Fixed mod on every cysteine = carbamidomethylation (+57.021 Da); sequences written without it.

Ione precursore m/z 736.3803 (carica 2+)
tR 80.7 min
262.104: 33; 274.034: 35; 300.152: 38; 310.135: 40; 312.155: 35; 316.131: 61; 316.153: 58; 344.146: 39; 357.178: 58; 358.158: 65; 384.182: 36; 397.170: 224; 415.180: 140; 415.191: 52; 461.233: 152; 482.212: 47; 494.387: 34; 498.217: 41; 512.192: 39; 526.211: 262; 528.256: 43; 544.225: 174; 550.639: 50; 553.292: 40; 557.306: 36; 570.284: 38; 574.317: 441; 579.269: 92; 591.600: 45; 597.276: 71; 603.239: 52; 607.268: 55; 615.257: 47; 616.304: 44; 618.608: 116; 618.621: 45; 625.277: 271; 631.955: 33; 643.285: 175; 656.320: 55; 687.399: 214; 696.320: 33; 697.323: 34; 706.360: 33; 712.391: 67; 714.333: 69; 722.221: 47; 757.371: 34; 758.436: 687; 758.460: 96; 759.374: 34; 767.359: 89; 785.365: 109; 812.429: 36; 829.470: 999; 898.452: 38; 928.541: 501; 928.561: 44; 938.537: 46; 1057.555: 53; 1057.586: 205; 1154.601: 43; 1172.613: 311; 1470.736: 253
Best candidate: EGLDEVAAIINEAK (confidence 99%)
PTMs: none
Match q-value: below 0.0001
From protein: Cytoskeleton-associated protein 5 (CKAP5, A0AAA9T894)
Species: Bos taurus
Measured neutral mass: 1470.746 Da
Residues the ladder does not order: E1-L3, N11-K14
Peak assignments: [(461.233, "y4"), (574.317, "y5 +I"), (687.399, "y6 +I"), (758.436, "y7 +A"), (829.470, "y8 +A"), (928.541, "y9 +V"), (1057.586, "y10 +E"), (1172.613, "y11 +D"), (300.152, "b3 +EGL"), (415.180, "b4 +D"), (544.225, "b5 +E"), (643.285, "b6 +V"), (714.333, "b7 +A"), (785.365, "b8 +A"), (898.452, "b9 +I"), (1154.601, "y11-18"), (397.170, "b4-18"), (526.211, "b5-18"), (625.277, "b6-18"), (696.320, "b7-18"), (767.359, "b8-18"), (757.371, "a8"), (344.146, "internal DEV"), (357.178, "internal INE"), (358.158, "internal LDE")]

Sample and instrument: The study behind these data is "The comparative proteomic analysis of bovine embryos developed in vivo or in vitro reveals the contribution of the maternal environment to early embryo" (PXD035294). organism=Bos taurus. Proteins were subjected to digestion with trypsin. MS used: timsTOF.